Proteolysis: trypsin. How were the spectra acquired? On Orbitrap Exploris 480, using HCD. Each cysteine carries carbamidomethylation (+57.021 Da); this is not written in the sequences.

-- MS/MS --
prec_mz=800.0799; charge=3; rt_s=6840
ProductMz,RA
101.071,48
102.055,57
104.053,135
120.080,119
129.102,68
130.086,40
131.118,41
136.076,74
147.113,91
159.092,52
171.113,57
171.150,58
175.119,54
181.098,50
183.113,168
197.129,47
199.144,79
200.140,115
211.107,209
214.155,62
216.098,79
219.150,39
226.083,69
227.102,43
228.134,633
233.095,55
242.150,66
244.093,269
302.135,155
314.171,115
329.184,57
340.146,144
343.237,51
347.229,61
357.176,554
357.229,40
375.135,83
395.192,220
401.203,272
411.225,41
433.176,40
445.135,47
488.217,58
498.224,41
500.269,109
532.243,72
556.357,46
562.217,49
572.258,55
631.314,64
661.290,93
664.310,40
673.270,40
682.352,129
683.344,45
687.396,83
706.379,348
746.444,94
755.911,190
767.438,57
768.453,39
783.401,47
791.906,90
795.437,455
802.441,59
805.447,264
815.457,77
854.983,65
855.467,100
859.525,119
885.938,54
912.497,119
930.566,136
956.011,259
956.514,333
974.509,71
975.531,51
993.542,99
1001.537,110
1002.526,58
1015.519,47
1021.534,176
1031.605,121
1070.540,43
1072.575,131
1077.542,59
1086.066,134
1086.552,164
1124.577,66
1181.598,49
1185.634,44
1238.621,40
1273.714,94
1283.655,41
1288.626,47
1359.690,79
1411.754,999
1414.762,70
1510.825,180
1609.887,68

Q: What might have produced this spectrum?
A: LNEMSDVVVPELAWQMGRPVK
Probability correct: 0.99
Other contenders: none

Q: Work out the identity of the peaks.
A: 101.07: immonium Q | 102.06: immonium E | 104.05: immonium M | 129.10: y1-18 | 130.09: y1-17 | 147.11: y1 | 159.09: immonium W | 171.15: internal VV-28 | 197.13: internal VP | 199.14: internal VV | 200.14: a2 | 211.11: b2-17 | 216.10: internal NE-28 | 226.08: internal NE-18 | 227.10: internal PE | 228.13: b2 | 244.09: internal NE | 302.14: internal SDV | 314.17: internal DVV | 329.18: a3 | 340.15: b3-17 | 343.24: y3 | 357.18: b3 | 375.14: internal NEM | 401.20: internal SDVV | 411.23: internal PELA | 433.18: internal MSDV | 488.22: b4 | 556.36: y5 | 687.40: y6 | 706.38: y12^2+ | 755.91: y13^2+ | 805.45: y14^2+ | 815.46: y7 | 854.98: y15^2+ | 912.50: y16^2+ | 956.01: y17^2+ | 956.51: y17^2+ isotope | 1001.54: y8 | 1021.53: y18^2+ | 1072.58: y9 | 1077.54: y19-17^2+ | 1086.07: y19^2+ | 1411.75: y12 | 1510.83: y13 | 1609.89: y14

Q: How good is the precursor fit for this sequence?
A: The theoretical value, m/z 800.0801, yields a relative error of -0.3 ppm.

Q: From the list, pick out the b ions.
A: b2, b3 and b4.

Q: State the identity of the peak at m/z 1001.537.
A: You are looking at y8 at m/z 1001.537, which corresponds to the last 8 residues (WQMGRPVK), charge 1+.